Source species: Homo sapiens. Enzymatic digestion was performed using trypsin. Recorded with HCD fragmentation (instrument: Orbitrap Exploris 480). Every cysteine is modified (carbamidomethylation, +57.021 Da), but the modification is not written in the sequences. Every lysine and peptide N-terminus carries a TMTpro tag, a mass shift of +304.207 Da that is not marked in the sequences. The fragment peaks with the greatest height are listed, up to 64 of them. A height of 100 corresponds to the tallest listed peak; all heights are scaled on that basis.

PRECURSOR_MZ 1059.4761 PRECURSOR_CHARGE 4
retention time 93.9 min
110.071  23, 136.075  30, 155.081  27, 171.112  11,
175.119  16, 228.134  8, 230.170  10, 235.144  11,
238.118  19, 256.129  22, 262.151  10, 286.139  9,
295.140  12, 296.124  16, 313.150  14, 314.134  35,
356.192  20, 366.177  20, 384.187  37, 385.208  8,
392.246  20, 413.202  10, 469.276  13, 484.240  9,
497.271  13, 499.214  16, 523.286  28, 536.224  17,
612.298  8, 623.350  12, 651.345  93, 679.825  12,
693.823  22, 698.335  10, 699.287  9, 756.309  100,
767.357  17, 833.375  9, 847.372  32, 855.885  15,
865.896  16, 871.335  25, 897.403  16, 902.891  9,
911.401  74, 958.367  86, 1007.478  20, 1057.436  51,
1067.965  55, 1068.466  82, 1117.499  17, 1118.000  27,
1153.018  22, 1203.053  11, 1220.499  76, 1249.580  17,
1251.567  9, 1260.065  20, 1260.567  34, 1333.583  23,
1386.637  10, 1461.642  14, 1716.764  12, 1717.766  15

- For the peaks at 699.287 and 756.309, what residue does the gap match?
  For a gap of 57.022, the match is glycine (G), with residue mass 57.021.

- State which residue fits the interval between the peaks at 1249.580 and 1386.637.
  Subtraction gives 137.057, which matches the residue mass of histidine (H) (137.059).

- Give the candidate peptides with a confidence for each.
  SMQPGSDQNHFCQPTDVAVDPGTGAIYVSDGYCNSR
Conf.: high
Alternative assignments: none

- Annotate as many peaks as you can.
  y1: 175.119
y2: 262.151
y4: 536.224
y5: 699.287
y6: 756.309
y7: 871.335
y8: 958.367
y9: 1057.436
y10: 1220.499
y11: 1333.583
y13: 1461.642
y16: 1716.764
b1: 392.246
b2: 523.286
b3: 651.345
b7: 1007.478
b9: 1249.580
b10: 1386.637
b10^2: 693.823
b11^2: 767.357
b12^2: 847.372
b13^2: 911.401
b16^2: 1067.965
b17^2: 1117.499
b18^2: 1153.018
b20^2: 1260.065
b13-NH3^2: 902.891
a3: 623.350
internal PG: 155.081
internal VA: 171.112
internal PGT-H2O: 238.118
internal PGT: 256.129
internal DVA: 286.139
internal PTD-H2O: 296.124
internal PGTG: 313.150
internal PTD: 314.134
internal PGTGA: 384.187
internal DVAV: 385.208
internal PTDV: 413.202
internal PTDVA: 484.240
internal PGTGAI: 497.271
Imm-H: 110.071
Imm-Y: 136.075
b16^2 isotope: 1068.466
b17^2 isotope: 1118.000
b20^2 isotope: 1260.567
y16 isotope: 1717.766

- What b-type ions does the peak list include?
  b1, b2, b3, b7, b9, b10, b11, b12, b13, b16, b17, b18 and b20.

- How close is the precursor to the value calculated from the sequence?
  m/z (calc) = 1059.4761; error = 0.0 ppm.

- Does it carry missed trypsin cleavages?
  None were missed.